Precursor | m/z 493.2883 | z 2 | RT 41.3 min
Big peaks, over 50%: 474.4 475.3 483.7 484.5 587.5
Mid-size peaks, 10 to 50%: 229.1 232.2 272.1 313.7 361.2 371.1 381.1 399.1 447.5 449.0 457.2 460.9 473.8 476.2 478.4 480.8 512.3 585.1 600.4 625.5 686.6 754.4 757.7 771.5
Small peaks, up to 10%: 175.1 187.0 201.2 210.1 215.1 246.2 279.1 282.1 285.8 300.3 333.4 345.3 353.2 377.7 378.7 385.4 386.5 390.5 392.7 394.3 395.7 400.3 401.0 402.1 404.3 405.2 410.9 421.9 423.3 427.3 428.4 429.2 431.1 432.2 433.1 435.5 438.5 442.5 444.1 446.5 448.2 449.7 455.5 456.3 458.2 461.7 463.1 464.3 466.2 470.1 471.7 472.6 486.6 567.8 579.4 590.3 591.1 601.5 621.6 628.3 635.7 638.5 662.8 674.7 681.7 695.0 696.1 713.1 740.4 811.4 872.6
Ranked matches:
  IDAVLLEGR [0.99]
Modifications: none
Molecular formula: C43H76N12O14
Calculated monoisotopic mass: 984.5604 Da
Cleavages seen: 8 of 8
Source protein: Retrotransposon hot spot (RHS) protein, putative retrotransposon hot spot protein 4 (RHS4), putative (TB927.1.120, Q8IFI8)
Protein positions: 51-59
Protein's organism: Trypanosoma brucei
Neutral mass: 984.562 Da
Assigned peaks: 175.1 [y1], 201.2 [a2], 229.1 [b2], 232.2 [y2], 272.1 [a3], 282.1 [b3-H2O], 300.3 [b3], 361.2 [y3], 399.1 [b4], 456.3 [y4-H2O], 474.4 [y4], 484.5 [precursor-H2O^2], 512.3 [b5], 587.5 [y5], 625.5 [b6], 686.6 [y6], 754.4 [b7], 757.7 [y7], 872.6 [y8]

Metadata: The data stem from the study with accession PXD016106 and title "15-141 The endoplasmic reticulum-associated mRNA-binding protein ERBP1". The origin of the sample is Trypanosoma brucei. The study characterises the Trypanosoma brucei ER-associated mRNA-binding protein ERBP1. Proteins co-purifying with TAP-tagged ERBP1 from bloodstream-form cells were identified by LC-MS in three independent experiments, with TAP-GFP cell lines as control. Sample conditions: material: bloodstream-form cells, affinity-purified protein complexes; extract: tandem affinity purification eluate. Digestion of the proteins employed trypsin. Setup: LTQ Orbitrap, CID. Fragment tolerance: 0.5 m/z.